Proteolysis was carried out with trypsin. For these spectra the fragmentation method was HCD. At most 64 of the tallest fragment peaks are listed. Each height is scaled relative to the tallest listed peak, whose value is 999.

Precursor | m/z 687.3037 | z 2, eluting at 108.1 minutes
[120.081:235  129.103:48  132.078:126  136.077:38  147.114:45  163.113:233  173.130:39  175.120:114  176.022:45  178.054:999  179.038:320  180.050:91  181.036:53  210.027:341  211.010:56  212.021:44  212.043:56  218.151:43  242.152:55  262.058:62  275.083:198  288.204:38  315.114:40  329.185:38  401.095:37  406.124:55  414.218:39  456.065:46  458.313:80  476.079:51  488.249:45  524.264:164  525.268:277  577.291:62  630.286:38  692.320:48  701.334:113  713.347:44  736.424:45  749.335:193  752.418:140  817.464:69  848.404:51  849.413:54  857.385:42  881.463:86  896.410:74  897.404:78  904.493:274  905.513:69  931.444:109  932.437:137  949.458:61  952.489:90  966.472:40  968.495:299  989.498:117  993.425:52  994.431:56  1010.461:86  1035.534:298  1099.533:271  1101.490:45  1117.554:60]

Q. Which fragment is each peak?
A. 175.120 (y1 +R), 288.204 (y2 +I), 458.313 (y4 +GL), 752.418 (y6 +FM(ox)), 881.463 (y7 +E), 968.495 (y8 +S), 1099.533 (y9 +M), 630.286 (y10++ +C(cam)), 275.083 (b2 +NC(cam)), 406.124 (b3 +M), 817.464 (y7-CH4SO), 904.493 (y8-CH4SO), 1035.534 (y9-CH4SO), 120.081 (imm F)

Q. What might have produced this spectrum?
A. NC(cam)MSEFM(ox)GLIR
Estimated probability: 99%
Likely also present: LYHSEAFTVNFGDTEEAK [z=3] - 147.114 (y1), 218.151 (y2), 414.218 (b3), 701.334 (b6), 749.335 (y7), 848.404 (b7), 896.410 (y8)